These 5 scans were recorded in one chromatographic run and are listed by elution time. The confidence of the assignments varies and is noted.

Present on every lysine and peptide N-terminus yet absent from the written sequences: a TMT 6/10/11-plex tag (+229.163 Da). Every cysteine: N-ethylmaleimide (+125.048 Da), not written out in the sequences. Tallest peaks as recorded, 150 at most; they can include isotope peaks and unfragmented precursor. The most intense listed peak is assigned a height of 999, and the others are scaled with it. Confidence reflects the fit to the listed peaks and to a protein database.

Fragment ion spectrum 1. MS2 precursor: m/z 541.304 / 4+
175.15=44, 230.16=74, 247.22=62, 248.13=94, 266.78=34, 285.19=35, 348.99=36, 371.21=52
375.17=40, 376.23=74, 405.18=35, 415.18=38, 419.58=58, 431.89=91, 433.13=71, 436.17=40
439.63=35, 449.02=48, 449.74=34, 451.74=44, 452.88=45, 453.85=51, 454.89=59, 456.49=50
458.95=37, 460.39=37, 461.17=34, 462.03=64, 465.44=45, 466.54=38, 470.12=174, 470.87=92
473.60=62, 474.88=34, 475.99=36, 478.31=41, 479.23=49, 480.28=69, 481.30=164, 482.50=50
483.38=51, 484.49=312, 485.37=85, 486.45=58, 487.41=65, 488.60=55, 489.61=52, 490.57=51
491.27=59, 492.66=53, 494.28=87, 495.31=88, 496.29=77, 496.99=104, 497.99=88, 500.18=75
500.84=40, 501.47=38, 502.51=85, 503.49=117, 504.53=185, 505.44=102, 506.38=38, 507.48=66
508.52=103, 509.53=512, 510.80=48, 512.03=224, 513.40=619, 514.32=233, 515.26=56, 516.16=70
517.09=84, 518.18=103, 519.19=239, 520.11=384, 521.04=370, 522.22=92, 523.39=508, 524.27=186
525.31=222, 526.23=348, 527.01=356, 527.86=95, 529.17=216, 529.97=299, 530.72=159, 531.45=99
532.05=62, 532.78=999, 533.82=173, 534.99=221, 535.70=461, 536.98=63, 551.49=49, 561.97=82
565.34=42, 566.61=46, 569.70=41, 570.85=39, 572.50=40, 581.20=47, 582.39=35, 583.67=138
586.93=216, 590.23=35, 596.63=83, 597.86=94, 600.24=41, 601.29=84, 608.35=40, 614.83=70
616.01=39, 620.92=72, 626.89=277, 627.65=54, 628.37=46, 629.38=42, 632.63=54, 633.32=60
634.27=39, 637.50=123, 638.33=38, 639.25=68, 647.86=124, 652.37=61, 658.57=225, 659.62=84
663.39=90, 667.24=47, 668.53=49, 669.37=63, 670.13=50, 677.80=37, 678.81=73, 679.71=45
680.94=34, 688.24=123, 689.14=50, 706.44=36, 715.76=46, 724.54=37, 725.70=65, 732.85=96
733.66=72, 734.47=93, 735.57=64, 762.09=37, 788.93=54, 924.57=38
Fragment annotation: nothing assigned
Leading candidate: no confident match

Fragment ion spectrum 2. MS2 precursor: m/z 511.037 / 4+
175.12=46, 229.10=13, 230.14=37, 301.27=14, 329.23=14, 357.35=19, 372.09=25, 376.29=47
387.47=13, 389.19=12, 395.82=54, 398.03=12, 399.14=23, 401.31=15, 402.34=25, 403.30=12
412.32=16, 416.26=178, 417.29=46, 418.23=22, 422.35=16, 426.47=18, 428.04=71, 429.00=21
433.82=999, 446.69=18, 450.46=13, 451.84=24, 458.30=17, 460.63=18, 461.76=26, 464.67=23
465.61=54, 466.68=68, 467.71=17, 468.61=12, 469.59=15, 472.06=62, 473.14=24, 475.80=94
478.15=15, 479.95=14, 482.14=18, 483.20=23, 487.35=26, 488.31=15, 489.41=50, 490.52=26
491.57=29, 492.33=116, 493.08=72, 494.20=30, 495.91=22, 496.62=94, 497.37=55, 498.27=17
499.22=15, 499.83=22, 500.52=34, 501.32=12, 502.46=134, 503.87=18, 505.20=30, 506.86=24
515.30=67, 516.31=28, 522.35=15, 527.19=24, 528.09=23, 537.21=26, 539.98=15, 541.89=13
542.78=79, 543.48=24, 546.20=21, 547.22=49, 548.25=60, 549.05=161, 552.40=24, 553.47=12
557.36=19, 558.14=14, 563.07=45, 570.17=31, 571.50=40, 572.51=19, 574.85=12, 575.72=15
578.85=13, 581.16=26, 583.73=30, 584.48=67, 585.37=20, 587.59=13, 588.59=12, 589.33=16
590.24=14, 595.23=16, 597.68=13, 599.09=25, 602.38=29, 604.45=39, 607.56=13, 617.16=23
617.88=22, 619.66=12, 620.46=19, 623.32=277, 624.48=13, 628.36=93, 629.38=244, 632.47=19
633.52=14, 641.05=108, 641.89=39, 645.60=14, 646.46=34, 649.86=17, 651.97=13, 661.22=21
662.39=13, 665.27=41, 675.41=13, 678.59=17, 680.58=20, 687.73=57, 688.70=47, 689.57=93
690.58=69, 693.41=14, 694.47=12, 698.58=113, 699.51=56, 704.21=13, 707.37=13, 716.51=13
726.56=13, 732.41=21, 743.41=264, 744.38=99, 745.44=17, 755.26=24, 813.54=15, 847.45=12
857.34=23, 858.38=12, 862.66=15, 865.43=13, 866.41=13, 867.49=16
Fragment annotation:
175.12	y1 +R
433.82	y11^3+
416.26	b2 +AD
515.30	b3 +V
628.36	b4 +L
743.41	b5 +D
623.32	b15^3+
641.05	y11-H2O^2+
698.58	y12-H2O^2+
487.35	a3
417.29	b2 isotope
516.31	b3 isotope
744.38	b5 isotope
Leading candidate: ADVLDNALMRPGRLDR
Confidence in the match: 95%
Theoretical neutral mass: 2040.1101 Da; Protein match: Mitochondrial inner membrane m-AAA protease component paraplegin (Spg7, Q3ULF4); Location: 458-473; Species: Mus musculus; Stretches of unproven order: A1-D2, N6-D15

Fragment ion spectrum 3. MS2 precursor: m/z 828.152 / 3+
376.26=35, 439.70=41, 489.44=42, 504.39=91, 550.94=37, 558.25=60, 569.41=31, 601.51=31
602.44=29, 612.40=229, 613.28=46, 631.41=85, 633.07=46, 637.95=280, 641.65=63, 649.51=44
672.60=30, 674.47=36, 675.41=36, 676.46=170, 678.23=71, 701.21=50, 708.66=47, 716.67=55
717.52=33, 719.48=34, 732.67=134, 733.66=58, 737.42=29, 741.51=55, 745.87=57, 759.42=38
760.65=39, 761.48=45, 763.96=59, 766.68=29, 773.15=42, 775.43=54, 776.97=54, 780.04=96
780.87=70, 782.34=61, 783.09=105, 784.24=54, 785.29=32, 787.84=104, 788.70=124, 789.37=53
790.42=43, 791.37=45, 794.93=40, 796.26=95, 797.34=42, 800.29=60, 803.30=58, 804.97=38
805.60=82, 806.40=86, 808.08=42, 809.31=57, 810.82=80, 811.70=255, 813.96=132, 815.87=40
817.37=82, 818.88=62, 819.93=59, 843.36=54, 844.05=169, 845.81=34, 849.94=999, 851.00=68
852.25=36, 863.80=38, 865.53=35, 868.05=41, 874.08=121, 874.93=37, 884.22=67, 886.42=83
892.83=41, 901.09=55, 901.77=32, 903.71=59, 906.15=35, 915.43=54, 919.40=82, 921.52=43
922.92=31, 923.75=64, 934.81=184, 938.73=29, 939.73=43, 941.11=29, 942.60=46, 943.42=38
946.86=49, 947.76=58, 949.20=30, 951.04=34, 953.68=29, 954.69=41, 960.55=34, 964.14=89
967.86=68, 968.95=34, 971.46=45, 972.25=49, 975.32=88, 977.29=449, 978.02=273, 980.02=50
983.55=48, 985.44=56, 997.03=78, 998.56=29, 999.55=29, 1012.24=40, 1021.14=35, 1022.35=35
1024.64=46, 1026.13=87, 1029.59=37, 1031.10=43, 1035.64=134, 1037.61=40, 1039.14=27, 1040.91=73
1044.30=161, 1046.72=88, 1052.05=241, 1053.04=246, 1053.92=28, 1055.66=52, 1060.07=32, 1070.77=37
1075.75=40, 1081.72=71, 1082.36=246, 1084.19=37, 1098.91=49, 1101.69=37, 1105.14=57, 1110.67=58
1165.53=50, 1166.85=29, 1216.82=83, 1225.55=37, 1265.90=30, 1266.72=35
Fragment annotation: nothing assigned
Leading candidate: none found

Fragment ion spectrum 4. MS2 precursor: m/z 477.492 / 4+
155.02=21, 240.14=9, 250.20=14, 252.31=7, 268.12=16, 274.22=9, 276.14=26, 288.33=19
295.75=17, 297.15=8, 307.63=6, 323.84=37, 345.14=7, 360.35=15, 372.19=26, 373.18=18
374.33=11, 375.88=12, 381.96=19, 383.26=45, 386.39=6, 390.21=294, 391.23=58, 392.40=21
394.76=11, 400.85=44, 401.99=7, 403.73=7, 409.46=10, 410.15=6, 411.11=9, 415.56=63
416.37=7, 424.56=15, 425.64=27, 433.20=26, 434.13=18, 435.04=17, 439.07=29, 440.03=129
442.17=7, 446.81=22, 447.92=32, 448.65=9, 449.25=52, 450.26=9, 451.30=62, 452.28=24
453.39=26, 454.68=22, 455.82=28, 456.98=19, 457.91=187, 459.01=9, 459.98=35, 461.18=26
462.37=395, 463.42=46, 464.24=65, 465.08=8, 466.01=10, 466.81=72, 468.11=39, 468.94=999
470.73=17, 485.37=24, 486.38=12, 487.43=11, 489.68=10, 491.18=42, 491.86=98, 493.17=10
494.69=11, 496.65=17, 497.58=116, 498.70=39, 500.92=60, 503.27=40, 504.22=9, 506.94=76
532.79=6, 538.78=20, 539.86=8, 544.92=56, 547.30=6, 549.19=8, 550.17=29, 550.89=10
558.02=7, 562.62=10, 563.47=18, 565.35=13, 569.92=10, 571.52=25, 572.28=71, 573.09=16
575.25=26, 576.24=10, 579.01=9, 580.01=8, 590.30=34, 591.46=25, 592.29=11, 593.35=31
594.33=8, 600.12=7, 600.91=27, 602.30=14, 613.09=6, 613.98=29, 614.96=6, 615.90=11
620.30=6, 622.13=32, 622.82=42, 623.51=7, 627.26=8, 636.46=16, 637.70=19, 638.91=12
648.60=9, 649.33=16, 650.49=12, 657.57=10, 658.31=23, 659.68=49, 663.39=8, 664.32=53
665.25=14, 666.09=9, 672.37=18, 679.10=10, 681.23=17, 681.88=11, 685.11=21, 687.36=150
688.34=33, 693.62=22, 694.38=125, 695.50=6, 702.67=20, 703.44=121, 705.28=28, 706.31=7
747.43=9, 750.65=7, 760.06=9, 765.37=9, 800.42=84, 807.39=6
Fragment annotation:
390.21	y3 +SQR
503.27	y4 +L
590.30	y5 +S
497.58	y9^2+
491.86	b7-H2O^2+
391.23	y3 isotope
504.22	y4 isotope
Leading candidate: TVASPCSSTESLSQR
Confidence in the match: 80%

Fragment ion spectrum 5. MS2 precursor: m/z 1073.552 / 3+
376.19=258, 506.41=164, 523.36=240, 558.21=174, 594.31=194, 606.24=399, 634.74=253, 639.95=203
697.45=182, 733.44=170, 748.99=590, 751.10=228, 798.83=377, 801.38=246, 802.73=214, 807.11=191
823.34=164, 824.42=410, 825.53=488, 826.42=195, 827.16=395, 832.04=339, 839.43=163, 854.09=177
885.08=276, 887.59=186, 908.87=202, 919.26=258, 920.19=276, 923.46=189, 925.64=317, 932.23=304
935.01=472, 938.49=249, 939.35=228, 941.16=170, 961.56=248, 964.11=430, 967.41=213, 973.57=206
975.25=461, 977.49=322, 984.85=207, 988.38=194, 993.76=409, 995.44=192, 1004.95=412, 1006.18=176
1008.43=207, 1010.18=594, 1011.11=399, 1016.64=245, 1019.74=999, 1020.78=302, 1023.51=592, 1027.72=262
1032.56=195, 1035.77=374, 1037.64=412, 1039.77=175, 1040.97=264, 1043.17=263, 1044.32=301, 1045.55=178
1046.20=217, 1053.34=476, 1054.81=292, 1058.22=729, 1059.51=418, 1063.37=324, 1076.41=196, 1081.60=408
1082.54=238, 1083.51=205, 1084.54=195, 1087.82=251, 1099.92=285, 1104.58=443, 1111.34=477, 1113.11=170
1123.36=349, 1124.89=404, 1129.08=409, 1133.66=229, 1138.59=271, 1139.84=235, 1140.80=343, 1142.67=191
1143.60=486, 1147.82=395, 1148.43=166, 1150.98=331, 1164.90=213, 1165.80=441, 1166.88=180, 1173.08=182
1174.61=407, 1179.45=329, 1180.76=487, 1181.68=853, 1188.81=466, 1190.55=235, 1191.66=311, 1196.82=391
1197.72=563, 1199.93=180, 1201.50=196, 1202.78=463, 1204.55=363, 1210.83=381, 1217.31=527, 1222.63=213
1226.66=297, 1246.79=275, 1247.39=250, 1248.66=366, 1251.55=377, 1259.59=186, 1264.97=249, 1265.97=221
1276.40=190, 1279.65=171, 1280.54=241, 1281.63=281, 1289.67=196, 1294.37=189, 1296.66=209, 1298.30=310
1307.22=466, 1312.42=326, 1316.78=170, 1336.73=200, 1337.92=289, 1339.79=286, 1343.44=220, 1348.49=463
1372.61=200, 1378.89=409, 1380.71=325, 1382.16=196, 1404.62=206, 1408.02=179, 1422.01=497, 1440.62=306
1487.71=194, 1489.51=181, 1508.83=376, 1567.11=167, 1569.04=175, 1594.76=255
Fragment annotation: nothing assigned
Leading candidate: unassigned

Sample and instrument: Source species: Mus musculus. Tissue homogenized with TCEP and iodoacetamide or NEM alkylation, LysC/trypsin digestion, C18 SPE; nanoLC C18 180 min gradient, data-dependent MS/MS on Orbitrap (Fusion/Velos), some experiments with TMT SPS-MS3 quantitation. For digestion, trypsin was used. Fragmentation by CID; spectra measured on LTQ Orbitrap Velos. Low-resolution MS/MS; allow 0.5 m/z on fragment masses.